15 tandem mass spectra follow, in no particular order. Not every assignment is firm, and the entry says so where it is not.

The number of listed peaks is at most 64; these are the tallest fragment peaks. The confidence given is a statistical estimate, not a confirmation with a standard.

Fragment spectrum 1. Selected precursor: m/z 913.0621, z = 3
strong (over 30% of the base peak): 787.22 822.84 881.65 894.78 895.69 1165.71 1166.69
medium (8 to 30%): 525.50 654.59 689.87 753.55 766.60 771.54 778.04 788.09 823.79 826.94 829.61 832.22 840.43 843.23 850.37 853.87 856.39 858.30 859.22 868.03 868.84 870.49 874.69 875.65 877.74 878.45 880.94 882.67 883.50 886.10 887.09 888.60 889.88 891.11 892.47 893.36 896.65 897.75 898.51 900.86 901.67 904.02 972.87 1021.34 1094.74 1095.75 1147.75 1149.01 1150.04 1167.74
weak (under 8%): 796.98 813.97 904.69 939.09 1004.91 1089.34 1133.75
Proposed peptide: M[Oxidation]YQGGGGGGGAGGAAPGGGAGFGGGSGGSDGPGPK
Confidence: 60%
Peaks accounted for: 771.54 = y9, 858.30 = y10, 787.22 = y20^2+, 822.84 = y21^2+, 1150.04 = y32^2+, 1165.71 = b15, 883.50 = b23^2+, 840.43 = y10-H2O, 1166.69 = b15 isotope

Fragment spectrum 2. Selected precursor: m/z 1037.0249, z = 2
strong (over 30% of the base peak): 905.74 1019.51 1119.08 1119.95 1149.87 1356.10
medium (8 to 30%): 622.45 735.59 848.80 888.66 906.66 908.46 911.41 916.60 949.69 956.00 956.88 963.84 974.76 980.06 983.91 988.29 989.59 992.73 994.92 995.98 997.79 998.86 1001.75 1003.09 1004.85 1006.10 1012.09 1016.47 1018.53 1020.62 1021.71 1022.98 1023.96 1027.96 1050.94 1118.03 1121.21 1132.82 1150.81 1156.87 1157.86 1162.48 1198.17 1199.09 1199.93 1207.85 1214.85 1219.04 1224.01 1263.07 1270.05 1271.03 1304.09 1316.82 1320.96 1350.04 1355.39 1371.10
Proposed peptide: YATTGTESLLMGILTEGTSK
Confidence: 90%
Peaks accounted for: 622.45 = y6, 735.59 = y7, 848.80 = y8, 905.74 = y9, 1149.87 = y11, 1263.07 = y12, 1350.04 = y13, 888.66 = y9-NH3, 1207.85 = b12-H2O, 1320.96 = b13-H2O

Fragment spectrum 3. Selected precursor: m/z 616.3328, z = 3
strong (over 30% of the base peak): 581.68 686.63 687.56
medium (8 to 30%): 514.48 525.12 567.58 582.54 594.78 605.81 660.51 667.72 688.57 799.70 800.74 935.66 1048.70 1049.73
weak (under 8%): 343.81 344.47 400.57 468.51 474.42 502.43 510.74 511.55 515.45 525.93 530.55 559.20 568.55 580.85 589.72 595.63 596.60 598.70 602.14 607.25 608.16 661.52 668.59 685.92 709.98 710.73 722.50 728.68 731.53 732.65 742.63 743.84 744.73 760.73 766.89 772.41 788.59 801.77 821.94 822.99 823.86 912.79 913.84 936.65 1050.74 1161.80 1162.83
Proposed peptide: WAM[Oxidation]VGVAGM[Oxidation]LIPEVLTK
Confidence: 90%
Peaks accounted for: 686.63 = y6, 799.70 = y7, 912.79 = y8, 530.55 = y9^2+, 594.78 = y11^2+, 660.51 = b6, 731.53 = b7, 788.59 = b8, 935.66 = b9, 468.51 = b9^2+, 1048.70 = b10, 525.12 = b10^2+, 1161.80 = b11, 581.68 = b11^2+, 661.52 = b6 isotope, 687.56 = y6 isotope, 732.65 = b7 isotope, 913.84 = y8 isotope, 936.65 = b9 isotope, 1049.73 = b10 isotope, 1162.83 = b11 isotope

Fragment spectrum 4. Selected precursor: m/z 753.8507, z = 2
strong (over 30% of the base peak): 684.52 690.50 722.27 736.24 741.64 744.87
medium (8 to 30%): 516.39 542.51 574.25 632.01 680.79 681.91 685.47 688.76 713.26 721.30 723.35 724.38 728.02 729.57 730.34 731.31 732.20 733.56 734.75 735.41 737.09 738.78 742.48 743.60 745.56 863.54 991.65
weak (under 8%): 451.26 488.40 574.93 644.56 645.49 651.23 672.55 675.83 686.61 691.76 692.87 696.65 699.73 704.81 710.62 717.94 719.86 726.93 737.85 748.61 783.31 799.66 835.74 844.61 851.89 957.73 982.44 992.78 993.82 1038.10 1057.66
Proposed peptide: FPDGVKDPAEM[Oxidation]ER
Confidence: 99%
Peaks accounted for: 451.26 = y3, 651.23 = y5, 863.54 = y7, 991.65 = y8, 574.25 = y10^2+, 632.01 = y11^2+, 516.39 = b5, 731.31 = y6-NH3 or a7, 744.87 = p-H2O^2+, 992.78 = y8 isotope

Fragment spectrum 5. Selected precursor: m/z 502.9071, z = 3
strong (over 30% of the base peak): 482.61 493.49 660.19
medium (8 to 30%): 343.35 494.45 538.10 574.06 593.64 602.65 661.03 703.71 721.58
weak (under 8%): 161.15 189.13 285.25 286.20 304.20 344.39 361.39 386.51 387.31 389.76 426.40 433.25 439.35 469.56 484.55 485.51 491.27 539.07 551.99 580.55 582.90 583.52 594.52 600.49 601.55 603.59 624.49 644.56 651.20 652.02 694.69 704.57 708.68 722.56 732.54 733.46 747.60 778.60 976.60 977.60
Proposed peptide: TSDEPPHVEGDPVK
Confidence: 99%
Peaks accounted for: 343.35 = y3, 538.10 = y10^2+, 602.65 = y11^2+, 660.19 = y12^2+, 703.71 = y13^2+, 189.13 = b2, 433.25 = b4, 582.90 = b11^2+, 574.06 = b11-H2O^2+, 593.64 = y11-H2O^2+ or y11-NH3^2+

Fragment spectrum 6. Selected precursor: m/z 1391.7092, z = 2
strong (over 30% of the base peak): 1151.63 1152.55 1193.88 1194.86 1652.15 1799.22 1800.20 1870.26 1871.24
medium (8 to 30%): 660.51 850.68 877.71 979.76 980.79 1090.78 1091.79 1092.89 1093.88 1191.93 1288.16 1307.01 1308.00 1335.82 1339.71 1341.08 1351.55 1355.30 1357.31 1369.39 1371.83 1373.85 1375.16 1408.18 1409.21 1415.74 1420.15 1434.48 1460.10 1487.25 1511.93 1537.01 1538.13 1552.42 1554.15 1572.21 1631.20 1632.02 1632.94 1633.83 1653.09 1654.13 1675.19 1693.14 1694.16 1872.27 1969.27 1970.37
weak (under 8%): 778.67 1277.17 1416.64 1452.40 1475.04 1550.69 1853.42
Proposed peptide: VLDANTVTVAFDETITLEDVDNLFK
Confidence: 90%
Peaks accounted for: 850.68 = y7, 979.76 = y8, 1092.89 = y9, 1193.88 = y10, 1307.01 = y11, 1537.01 = y13, 1652.15 = y14, 1799.22 = y15, 1870.26 = y16, 1969.27 = y17, 980.79 = y8 isotope, 1093.88 = y9 isotope, 1194.86 = y10 isotope, 1308.00 = y11 isotope, 1538.13 = y13 isotope, 1653.09 = y14 isotope, 1800.20 = y15 isotope, 1871.24 = y16 isotope, 1970.37 = y17 isotope

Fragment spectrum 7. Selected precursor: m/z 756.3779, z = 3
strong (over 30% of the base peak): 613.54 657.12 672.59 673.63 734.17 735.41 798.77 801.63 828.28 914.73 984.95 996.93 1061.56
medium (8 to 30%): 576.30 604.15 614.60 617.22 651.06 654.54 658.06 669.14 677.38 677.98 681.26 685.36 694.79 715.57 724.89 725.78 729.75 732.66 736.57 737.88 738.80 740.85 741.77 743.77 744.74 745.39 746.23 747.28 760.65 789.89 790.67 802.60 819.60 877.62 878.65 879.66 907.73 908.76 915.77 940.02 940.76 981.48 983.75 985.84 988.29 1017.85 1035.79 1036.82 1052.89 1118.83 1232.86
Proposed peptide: REDLVFFQNGM[Oxidation]LEPWLEK
Confidence: 99%
Peaks accounted for: 672.59 = y5, 801.63 = y6, 914.73 = y7, 1118.83 = y9, 1232.86 = y10, 617.22 = y10^2+, 681.26 = y11^2+, 828.28 = y13^2+, 877.62 = y14^2+, 613.54 = b5, 760.65 = b6, 907.73 = b7, 1035.79 = b8, 604.15 = b10^2+, 734.17 = b12^2+, 798.77 = b13^2+, 996.93 = b16^2+, 654.54 = y5-H2O, 614.60 = b5 isotope, 673.63 = y5 isotope, 802.60 = y6 isotope, 908.76 = b7 isotope, 915.77 = y7 isotope, 1036.82 = b8 isotope

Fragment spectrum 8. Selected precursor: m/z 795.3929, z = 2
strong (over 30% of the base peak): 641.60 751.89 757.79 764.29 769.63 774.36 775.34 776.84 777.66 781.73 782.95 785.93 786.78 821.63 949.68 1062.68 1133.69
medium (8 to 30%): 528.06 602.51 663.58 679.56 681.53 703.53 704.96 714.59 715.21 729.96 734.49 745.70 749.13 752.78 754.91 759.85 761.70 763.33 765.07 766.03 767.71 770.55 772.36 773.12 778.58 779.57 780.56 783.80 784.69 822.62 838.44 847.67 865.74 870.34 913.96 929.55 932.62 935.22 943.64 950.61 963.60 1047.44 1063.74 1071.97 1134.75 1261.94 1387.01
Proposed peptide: GSALQALQGTNDETGK
Confidence: 99%
Peaks accounted for: 663.58 = y6, 764.29 = y7, 821.63 = y8, 949.68 = y9, 1062.68 = y10, 1133.69 = y11, 1261.94 = y12, 641.60 = b7, 769.63 = b8, 1387.01 = b14, 786.78 = p-H2O^2+, 770.55 = b8 isotope, 822.62 = y8 isotope, 950.61 = y9 isotope, 1063.74 = y10 isotope, 1134.75 = y11 isotope

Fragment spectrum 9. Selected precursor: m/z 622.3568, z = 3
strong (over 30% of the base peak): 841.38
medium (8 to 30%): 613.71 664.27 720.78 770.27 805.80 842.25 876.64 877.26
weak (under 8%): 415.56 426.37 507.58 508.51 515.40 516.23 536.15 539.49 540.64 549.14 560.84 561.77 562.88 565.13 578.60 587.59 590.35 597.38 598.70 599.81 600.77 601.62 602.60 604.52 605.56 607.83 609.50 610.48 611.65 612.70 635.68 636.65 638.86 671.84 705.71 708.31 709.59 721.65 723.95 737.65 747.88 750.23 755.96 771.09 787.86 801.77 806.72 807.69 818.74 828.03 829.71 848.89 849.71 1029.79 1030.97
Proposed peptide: IAAAVLGFYSAGIENLKK
Confidence: 99%
Peaks accounted for: 664.27 = y12^2+, 720.78 = y13^2+, 770.27 = y14^2+, 805.80 = y15^2+, 841.38 = y16^2+, 876.64 = y17^2+, 426.37 = b5, 539.49 = b6, 540.64 = b6 isotope

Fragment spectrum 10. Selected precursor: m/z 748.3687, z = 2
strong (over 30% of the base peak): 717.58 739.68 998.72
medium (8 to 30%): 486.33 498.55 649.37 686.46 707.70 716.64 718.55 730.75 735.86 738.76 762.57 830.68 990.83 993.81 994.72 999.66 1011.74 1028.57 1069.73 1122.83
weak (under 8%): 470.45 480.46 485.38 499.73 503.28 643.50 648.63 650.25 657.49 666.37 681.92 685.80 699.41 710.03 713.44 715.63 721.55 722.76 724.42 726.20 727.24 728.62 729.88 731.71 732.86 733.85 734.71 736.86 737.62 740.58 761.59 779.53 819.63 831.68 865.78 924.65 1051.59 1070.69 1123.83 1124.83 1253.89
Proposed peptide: QNMEYLPM[Oxidation]GGLVK
Confidence: 90%
Peaks accounted for: 717.58 = y7, 830.68 = y8, 993.81 = y9, 1122.83 = y10, 1253.89 = y11, 503.28 = b4, 666.37 = b5, 779.53 = b6, 485.38 = b4-H2O, 486.33 = b4-NH3, 649.37 = b5-NH3, 761.59 = b6-H2O, 762.57 = b6-NH3, 739.68 = p-H2O^2+, 650.25 = b5-NH3 isotope, 718.55 = y7 isotope, 831.68 = y8 isotope, 994.72 = y9 isotope, 1123.83 = y10 isotope

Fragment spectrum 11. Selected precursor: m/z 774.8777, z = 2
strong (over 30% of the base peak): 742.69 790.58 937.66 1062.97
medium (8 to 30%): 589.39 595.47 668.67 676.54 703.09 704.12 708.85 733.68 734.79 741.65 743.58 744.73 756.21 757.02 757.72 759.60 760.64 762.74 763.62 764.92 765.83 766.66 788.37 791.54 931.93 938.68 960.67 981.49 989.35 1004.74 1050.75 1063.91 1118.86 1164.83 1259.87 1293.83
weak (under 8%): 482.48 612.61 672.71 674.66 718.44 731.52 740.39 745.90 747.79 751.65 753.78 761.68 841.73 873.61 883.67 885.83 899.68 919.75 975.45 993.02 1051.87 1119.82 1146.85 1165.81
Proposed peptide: AAIENLM[Oxidation]GGSWLDR
Confidence: 99%
Peaks accounted for: 589.39 = y4, 676.54 = y5, 733.68 = y6, 790.58 = y7, 937.66 = y8, 1050.75 = y9, 1164.83 = y10, 1293.83 = y11, 704.12 = y12^2+, 612.61 = b6, 759.60 = b7, 873.61 = b9, 960.67 = b10, 1259.87 = b12, 919.75 = y8-H2O, 482.48 = b5-NH3, 595.47 = b6-NH3, 741.65 = b7-H2O, 760.64 = b7 isotope, 791.54 = y7 isotope, 938.68 = y8 isotope, 1051.87 = y9 isotope, 1165.81 = y10 isotope

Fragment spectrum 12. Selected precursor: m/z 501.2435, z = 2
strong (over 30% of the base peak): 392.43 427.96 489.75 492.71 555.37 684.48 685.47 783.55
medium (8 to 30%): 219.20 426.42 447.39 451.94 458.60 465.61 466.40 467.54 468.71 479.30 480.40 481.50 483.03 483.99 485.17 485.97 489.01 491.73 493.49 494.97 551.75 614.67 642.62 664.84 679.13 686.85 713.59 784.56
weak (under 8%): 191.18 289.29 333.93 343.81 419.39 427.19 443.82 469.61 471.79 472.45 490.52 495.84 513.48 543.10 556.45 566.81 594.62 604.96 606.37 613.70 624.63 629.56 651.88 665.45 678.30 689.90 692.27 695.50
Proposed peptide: FAVEEHNR
Confidence: 99%
Peaks accounted for: 289.29 = y2, 426.42 = y3, 555.37 = y4, 684.48 = y5, 783.55 = y6, 392.43 = y6^2+, 427.96 = y7^2+, 219.20 = b2, 447.39 = b4, 713.59 = b6, 695.50 = b6-H2O, 191.18 = a2, 492.71 = p-H2O^2+, 556.45 = y4 isotope, 685.47 = y5 isotope, 784.56 = y6 isotope

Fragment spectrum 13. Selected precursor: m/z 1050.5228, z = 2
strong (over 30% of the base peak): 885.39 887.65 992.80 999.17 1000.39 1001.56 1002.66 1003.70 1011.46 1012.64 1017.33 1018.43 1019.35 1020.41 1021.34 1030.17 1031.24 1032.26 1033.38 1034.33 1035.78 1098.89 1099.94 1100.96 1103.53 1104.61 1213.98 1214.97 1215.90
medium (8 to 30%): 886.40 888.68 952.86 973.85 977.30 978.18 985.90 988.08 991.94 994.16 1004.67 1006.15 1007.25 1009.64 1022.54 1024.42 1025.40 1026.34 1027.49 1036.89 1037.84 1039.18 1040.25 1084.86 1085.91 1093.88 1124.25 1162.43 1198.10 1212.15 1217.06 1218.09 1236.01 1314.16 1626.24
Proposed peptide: VEGEEEDVDPEATTLLVVR
Confidence: 60%
Peaks accounted for: 1098.89 = y10, 1213.98 = y11, 887.65 = b8, 1002.66 = b9, 888.68 = b8 isotope

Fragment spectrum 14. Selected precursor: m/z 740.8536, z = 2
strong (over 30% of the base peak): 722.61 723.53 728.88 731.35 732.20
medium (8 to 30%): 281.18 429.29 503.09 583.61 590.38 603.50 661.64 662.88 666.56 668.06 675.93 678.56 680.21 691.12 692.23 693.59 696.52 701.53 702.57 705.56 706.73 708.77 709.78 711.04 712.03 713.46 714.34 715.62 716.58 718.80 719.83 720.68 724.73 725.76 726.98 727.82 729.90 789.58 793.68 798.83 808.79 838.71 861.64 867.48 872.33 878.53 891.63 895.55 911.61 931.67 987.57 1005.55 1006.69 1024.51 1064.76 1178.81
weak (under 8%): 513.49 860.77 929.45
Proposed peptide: DSLSM[Oxidation]AAQAGGETVK
Confidence: 95%
Peaks accounted for: 590.38 = y6, 661.64 = y7, 789.58 = y8, 860.77 = y9, 931.67 = y10, 583.61 = y12^2+, 692.23 = b7, 891.63 = b9, 1005.55 = b11, 603.50 = b6-H2O, 987.57 = b11-H2O, 732.20 = p-H2O^2+

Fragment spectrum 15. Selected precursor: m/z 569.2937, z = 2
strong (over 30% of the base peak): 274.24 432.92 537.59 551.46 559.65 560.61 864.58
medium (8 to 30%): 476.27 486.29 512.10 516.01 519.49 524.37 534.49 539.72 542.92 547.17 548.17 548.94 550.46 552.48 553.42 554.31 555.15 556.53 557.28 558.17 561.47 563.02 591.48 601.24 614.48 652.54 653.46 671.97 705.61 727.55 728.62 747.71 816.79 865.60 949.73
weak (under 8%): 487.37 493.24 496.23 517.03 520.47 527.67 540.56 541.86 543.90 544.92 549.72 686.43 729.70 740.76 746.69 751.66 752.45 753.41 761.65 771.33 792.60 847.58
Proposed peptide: WSHLQPDVR
Confidence: 99%
Peaks accounted for: 486.29 = y4, 614.48 = y5, 727.55 = y6, 864.58 = y7, 524.37 = b4, 652.54 = b5, 274.24 = b2 or y2, 432.92 = y7^2+ or b7^2+, 560.61 = p-H2O^2+, 487.37 = y4 isotope, 653.46 = b5 isotope, 865.60 = y7 isotope

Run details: organism=Selaginella moellendorffii. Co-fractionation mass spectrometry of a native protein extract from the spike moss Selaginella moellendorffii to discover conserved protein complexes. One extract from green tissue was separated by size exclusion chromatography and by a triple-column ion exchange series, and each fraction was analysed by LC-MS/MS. The proteins had been digested by trypsin. MS/MS acquired on Orbitrap Fusion Lumos. Fragment masses are of low resolution, good to about 0.5 m/z.